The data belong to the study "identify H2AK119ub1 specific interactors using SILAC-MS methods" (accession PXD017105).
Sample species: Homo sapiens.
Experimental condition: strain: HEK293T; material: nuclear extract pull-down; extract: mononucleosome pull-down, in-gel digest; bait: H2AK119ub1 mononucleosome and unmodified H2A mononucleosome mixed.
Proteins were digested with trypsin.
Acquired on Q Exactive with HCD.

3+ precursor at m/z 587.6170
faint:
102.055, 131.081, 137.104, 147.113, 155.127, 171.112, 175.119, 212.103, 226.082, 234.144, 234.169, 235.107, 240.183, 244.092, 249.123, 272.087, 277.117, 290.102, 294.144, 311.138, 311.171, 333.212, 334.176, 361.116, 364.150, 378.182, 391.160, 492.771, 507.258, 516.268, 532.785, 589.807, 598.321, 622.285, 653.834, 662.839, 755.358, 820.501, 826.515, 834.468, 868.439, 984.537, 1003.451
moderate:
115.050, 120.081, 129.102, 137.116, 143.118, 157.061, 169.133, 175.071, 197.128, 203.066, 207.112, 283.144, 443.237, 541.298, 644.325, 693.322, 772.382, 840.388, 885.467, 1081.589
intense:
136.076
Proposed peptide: SDSFENPVLQQH[+57.0215]FR
Confidence: 0.75
Measured neutral mass: 1759.829 Da
Ions assigned:
| m/z | ion |
|---|---|
| 102.055 | immonium E |
| 120.081 | immonium F |
| 175.071 | a2 |
| 175.119 | y1 |
| 203.066 | b2 |
| 272.087 | b3-H2O |
| 311.171 | int NPV |
| 364.150 | int SFE |
| 378.182 | y5-NH3(2+) |
| 391.160 | int FEN |
| 443.237 | y6(2+) |
| 492.771 | y7(2+) |
| 516.268 | y3 |
| 532.785 | y8-NH3(2+) |
| 541.298 | y8(2+) |
| 589.807 | y9-NH3(2+) |
| 598.321 | y9(2+) |
| 644.325 | y4 |
| 653.834 | y10-H2O(2+) |
| 662.839 | y10(2+) |
| 755.358 | y5-NH3 |
| 772.382 | y5 |
| 868.439 | y6-NH3 |
| 885.467 | y6 |
| 984.537 | y7 |
| 1081.589 | y8 |